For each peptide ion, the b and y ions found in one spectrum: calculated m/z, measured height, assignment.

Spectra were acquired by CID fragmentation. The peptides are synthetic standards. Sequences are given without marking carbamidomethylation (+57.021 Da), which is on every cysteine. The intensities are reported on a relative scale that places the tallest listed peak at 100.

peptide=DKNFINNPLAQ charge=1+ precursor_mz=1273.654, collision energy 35
358.172 ... 1 "b_3"
428.250 ... 5 "y_4"
505.241 ... 1 "b_4"
542.293 ... 2 "y_5"
618.325 ... 4 "b_5"
656.336 ... 3 "y_6"
732.367 ... 6 "b_6"
769.420 ... 2 "y_7"
846.410 ... 23 "b_7"
916.489 ... 4 "y_8"
943.463 ... 3 "b_8"
1030.532 ... 6 "y_9"
1056.547 ... 20 "b_9"
1127.584 ... 100 "b_10"
1158.627 ... 21 "y_10"

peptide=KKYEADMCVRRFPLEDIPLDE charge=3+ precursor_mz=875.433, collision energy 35
257.197 ... 1 "b_2"
263.087 ... 2 "y_2"
275.155 ... 1 "b_4++"
368.187 ... 1 "b_6++"
376.171 ... 1 "y_3"
420.261 ... 1 "b_3"
473.224 ... 23 "y_4"
549.303 ... 2 "b_4"
563.257 ... 1 "b_9++"
586.308 ... 18 "y_5"
620.340 ... 1 "b_5"
641.308 ... 1 "b_10++"
672.346 ... 1 "y_11++"
701.335 ... 2 "y_6"
719.358 ... 4 "b_11++"
735.367 ... 14 "b_6"
750.396 ... 16 "y_12++"
792.892 ... 6 "b_12++"
799.930 ... 1 "y_13++"
830.378 ... 1 "y_7"
841.419 ... 1 "b_13++"
866.408 ... 3 "b_7"
897.961 ... 3 "b_14++"
943.462 ... 1 "y_8"
945.466 ... 41 "y_15++"
962.482 ... 8 "b_15++"
1002.979 ... 6 "y_16++"
1019.995 ... 89 "b_16++"
1026.438 ... 1 "b_8"
1038.498 ... 13 "y_17++"
1040.515 ... 2 "y_9"
1076.537 ... 67 "b_17++"
1103.019 ... 18 "y_18++"
1125.064 ... 1 "b_18++"
1125.507 ... 2 "b_9"
1181.606 ... 24 "b_19++"
1184.551 ... 100 "y_19++"
1187.583 ... 2 "y_10"
1239.119 ... 18 "b_20++"
1248.599 ... 50 "y_20++"
1281.608 ... 1 "b_10"
1343.684 ... 1 "y_11"
1437.709 ... 1 "b_11"
1499.785 ... 1 "y_12"
1889.925 ... 1 "y_15"

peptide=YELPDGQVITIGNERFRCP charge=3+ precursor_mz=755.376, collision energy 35
276.101 ... 1 "y_2"
293.113 ... 11 "b_2"
368.190 ... 1 "y_5++"
406.197 ... 6 "b_3"
432.202 ... 1 "y_3"
489.732 ... 1 "y_7++"
503.250 ... 1 "b_4"
518.243 ... 1 "y_8++"
574.785 ... 1 "y_9++"
579.271 ... 1 "y_4"
618.277 ... 1 "b_5"
625.309 ... 1 "y_10++"
675.298 ... 1 "b_6"
681.851 ... 2 "y_11++"
731.385 ... 2 "y_12++"
735.372 ... 1 "y_5"
795.414 ... 1 "y_13++"
803.357 ... 1 "b_7"
823.925 ... 2 "y_14++"
843.428 ... 1 "b_15++"
864.414 ... 1 "y_6"
881.439 ... 4 "y_15++"
902.425 ... 1 "b_8"
916.963 ... 1 "b_16++"
929.965 ... 100 "y_16++"
978.457 ... 1 "y_7"
986.507 ... 33 "y_17++"
1015.509 ... 1 "b_9"
1035.479 ... 1 "y_8"
1051.028 ... 2 "y_18++"
1075.028 ... 1 "b_18++"
1116.557 ... 1 "b_10"
1148.563 ... 1 "y_9"
1229.641 ... 1 "b_11"
1249.611 ... 1 "y_10"

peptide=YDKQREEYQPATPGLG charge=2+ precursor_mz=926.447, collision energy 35
279.098 ... 1 "b_2"
343.198 ... 34 "y_4"
407.193 ... 1 "b_3"
444.245 ... 8 "y_5"
515.282 ... 1 "y_6"
535.251 ... 1 "b_4"
612.335 ... 42 "y_7"
620.783 ... 1 "b_9++"
659.325 ... 1 "y_12++"
669.310 ... 1 "b_10++"
691.352 ... 3 "b_5"
704.828 ... 3 "b_11++"
723.355 ... 2 "y_13++"
740.394 ... 5 "y_8"
755.352 ... 28 "b_12++"
787.402 ... 19 "y_14++"
803.878 ... 2 "b_13++"
820.395 ... 3 "b_6"
832.389 ... 5 "b_14++"
844.916 ... 1 "y_15++"
888.931 ... 42 "b_15++"
903.457 ... 3 "y_9"
949.437 ... 7 "b_7"
1032.500 ... 1 "y_10"
1112.501 ... 13 "b_8"
1161.542 ... 1 "y_11"
1240.559 ... 100 "b_9"
1317.643 ... 2 "y_12"
1337.612 ... 2 "b_10"
1408.649 ... 15 "b_11"
1445.702 ... 1 "y_13"
1509.697 ... 49 "b_12"
1573.797 ... 1 "y_14"

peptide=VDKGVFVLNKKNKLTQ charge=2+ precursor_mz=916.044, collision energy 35
343.198 ... 1 "b_3"
361.208 ... 1 "y_3"
400.219 ... 2 "b_4"
487.293 ... 1 "y_8++"
489.303 ... 4 "y_4"
499.287 ... 7 "b_5"
543.835 ... 1 "y_9++"
593.369 ... 1 "y_10++"
603.346 ... 6 "y_5"
614.874 ... 1 "b_11++"
646.356 ... 7 "b_6"
666.904 ... 1 "y_11++"
671.896 ... 3 "b_12++"
716.438 ... 2 "y_12++"
731.441 ... 10 "y_6"
735.943 ... 20 "b_13++"
745.424 ... 25 "b_7"
792.485 ... 56 "b_14++"
808.996 ... 100 "y_14++"
843.009 ... 51 "b_15++"
858.508 ... 12 "b_8"
859.536 ... 10 "y_7"
866.509 ... 3 "y_15++"
972.551 ... 5 "b_9"
973.579 ... 16 "y_8"
1086.663 ... 20 "y_9"
1100.646 ... 7 "b_10"
1185.731 ... 10 "y_10"
1228.741 ... 8 "b_11"
1332.800 ... 15 "y_11"
1342.784 ... 3 "b_12"
1431.868 ... 1 "y_12"
1470.879 ... 4 "b_13"
1488.890 ... 3 "y_13"
1583.963 ... 2 "b_14"
1685.011 ... 1 "b_15"

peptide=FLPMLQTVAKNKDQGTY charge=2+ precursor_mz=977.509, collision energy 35
283.129 ... 1 "y_2"
340.150 ... 1 "y_3"
358.213 ... 1 "b_3"
468.209 ... 4 "y_4"
477.238 ... 1 "y_8++"
489.253 ... 3 "b_4"
562.291 ... 1 "y_10++"
565.326 ... 2 "b_10++"
583.236 ... 3 "y_5"
602.337 ... 4 "b_5"
612.815 ... 1 "y_11++"
622.347 ... 1 "b_11++"
676.844 ... 1 "y_12++"
686.394 ... 1 "b_12++"
711.331 ... 5 "y_6"
730.396 ... 4 "b_6"
733.386 ... 4 "y_13++"
743.908 ... 3 "b_13++"
807.937 ... 5 "b_14++"
825.374 ... 14 "y_7"
831.443 ... 3 "b_7"
836.448 ... 3 "b_15++"
847.433 ... 100 "y_15++"
886.972 ... 6 "b_16++"
903.975 ... 3 "y_16++"
930.512 ... 5 "b_8"
953.469 ... 10 "y_8"
1001.549 ... 3 "b_9"
1024.506 ... 21 "y_9"
1123.574 ... 8 "y_10"
1129.644 ... 2 "b_10"
1224.622 ... 13 "y_11"
1243.687 ... 3 "b_11"
1352.680 ... 6 "y_12"
1371.782 ... 6 "b_12"
1465.765 ... 3 "y_13"
1486.809 ... 16 "b_13"
1596.805 ... 1 "y_14"
1614.867 ... 1 "b_14"
1671.889 ... 1 "b_15"
1693.858 ... 3 "y_15"

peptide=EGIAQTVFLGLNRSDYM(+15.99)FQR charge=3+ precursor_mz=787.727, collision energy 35
299.144 ... 1 "y_4++"
300.155 ... 3 "b_3"
303.178 ... 1 "y_2"
371.193 ... 3 "b_4"
380.676 ... 1 "y_5++"
438.189 ... 1 "y_6++"
450.246 ... 1 "y_3"
499.251 ... 2 "b_5"
559.756 ... 3 "y_8++"
597.281 ... 1 "y_4"
600.299 ... 2 "b_6"
616.777 ... 13 "y_9++"
673.320 ... 9 "y_10++"
699.367 ... 2 "b_7"
700.388 ... 2 "b_13++"
701.830 ... 47 "y_11++"
743.904 ... 1 "b_14++"
758.372 ... 25 "y_12++"
760.345 ... 6 "y_5"
801.418 ... 2 "b_15++"
831.906 ... 100 "y_13++"
846.436 ... 1 "b_8"
875.372 ... 3 "y_6"
881.441 ... 48 "y_14++"
882.949 ... 23 "b_16++"
956.467 ... 1 "b_17++"
959.520 ... 2 "b_9"
962.404 ... 4 "y_7"
995.994 ... 55 "y_16++"
1016.541 ... 1 "b_10"
1088.054 ... 4 "y_18++"
1118.505 ... 1 "y_8"
1129.625 ... 1 "b_11"
1232.548 ... 1 "y_9"
1243.668 ... 1 "b_12"
1399.769 ... 1 "b_13"
1601.828 ... 1 "b_15"

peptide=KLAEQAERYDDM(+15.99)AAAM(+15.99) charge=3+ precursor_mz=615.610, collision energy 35
237.090 ... 7 "y_2"
242.186 ... 1 "b_2"
308.127 ... 2 "y_3"
313.223 ... 1 "b_3"
321.184 ... 1 "b_6++"
379.165 ... 1 "y_4"
442.266 ... 1 "b_4"
463.756 ... 1 "b_8++"
526.200 ... 1 "y_5"
538.213 ... 1 "y_9++"
545.288 ... 1 "b_9++"
570.325 ... 1 "b_5"
602.734 ... 1 "y_10++"
602.801 ... 1 "b_10++"
638.253 ... 1 "y_11++"
641.227 ... 1 "y_6"
641.362 ... 1 "b_6"
660.315 ... 1 "b_11++"
702.282 ... 1 "y_12++"
733.833 ... 4 "b_12++"
756.254 ... 1 "y_7"
769.351 ... 14 "b_13++"
770.404 ... 3 "b_7"
802.322 ... 1 "y_14++"
804.870 ... 65 "b_14++"
840.388 ... 100 "b_15++"
858.864 ... 1 "y_15++"
919.317 ... 1 "y_8"
926.505 ... 1 "b_8"
1075.418 ... 1 "y_9"
1089.569 ... 1 "b_9"
1204.461 ... 1 "y_10"
1204.596 ... 1 "b_10"
1275.498 ... 1 "y_11"
1319.623 ... 1 "b_11"

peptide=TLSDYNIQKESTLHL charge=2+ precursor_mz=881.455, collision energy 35
269.161 ... 16 "y_2"
302.171 ... 1 "b_3"
382.245 ... 5 "y_3"
414.235 ... 1 "y_7++"
417.198 ... 4 "b_4"
478.264 ... 1 "y_8++"
483.293 ... 6 "y_4"
532.275 ... 1 "b_9++"
570.325 ... 20 "y_5"
580.261 ... 3 "b_5"
591.828 ... 4 "y_10++"
596.796 ... 2 "b_10++"
640.312 ... 1 "b_11++"
673.359 ... 36 "y_11++"
690.836 ... 2 "b_12++"
694.304 ... 8 "b_6"
699.367 ... 24 "y_6"
730.873 ... 16 "y_12++"
747.378 ... 2 "b_13++"
774.389 ... 85 "y_13++"
807.388 ... 35 "b_7"
815.907 ... 100 "b_14++"
827.462 ... 36 "y_7"
830.931 ... 6 "y_14++"
935.447 ... 7 "b_8"
955.521 ... 34 "y_8"
1063.542 ... 3 "b_9"
1068.605 ... 25 "y_9"
1182.648 ... 30 "y_10"
1192.584 ... 22 "b_10"
1279.616 ... 14 "b_11"
1345.711 ... 12 "y_11"
1380.664 ... 8 "b_12"
1460.738 ... 4 "y_12"
1493.748 ... 47 "b_13"
1547.770 ... 9 "y_13"
1630.807 ... 1 "b_14"
1660.854 ... 1 "y_14"

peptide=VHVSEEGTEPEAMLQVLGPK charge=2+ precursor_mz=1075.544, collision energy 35
301.187 ... 1 "y_3"
336.203 ... 10 "b_3"
414.271 ... 4 "y_4"
423.235 ... 3 "b_4"
513.340 ... 4 "y_5"
533.246 ... 23 "b_10++"
543.305 ... 1 "y_10++"
552.278 ... 7 "b_5"
633.286 ... 15 "b_12++"
641.398 ... 1 "y_6"
656.352 ... 1 "y_12++"
681.320 ... 22 "b_6"
698.806 ... 2 "b_13++"
706.876 ... 1 "y_13++"
735.387 ... 3 "y_14++"
738.342 ... 11 "b_7"
754.482 ... 3 "y_7"
755.348 ... 9 "b_14++"
799.908 ... 6 "y_15++"
819.377 ... 1 "b_15++"
839.389 ... 21 "b_8"
885.523 ... 3 "y_8"
925.454 ... 3 "b_17++"
953.964 ... 3 "b_18++"
956.560 ... 3 "y_9"
957.480 ... 30 "y_18++"
968.432 ... 100 "b_9"
1065.485 ... 4 "b_10"
1085.602 ... 2 "y_10"
1182.655 ... 7 "y_11"
1194.527 ... 11 "b_11"
1265.564 ... 8 "b_12"
1311.698 ... 3 "y_12"
1396.605 ... 8 "b_13"
1412.745 ... 1 "y_13"
1469.767 ... 1 "y_14"
1509.689 ... 5 "b_14"
1598.809 ... 9 "y_15"
1727.852 ... 1 "y_16"
1736.816 ... 1 "b_16"
1814.884 ... 2 "y_17"
1849.900 ... 1 "b_17"
1906.922 ... 1 "b_18"
1913.953 ... 1 "y_18"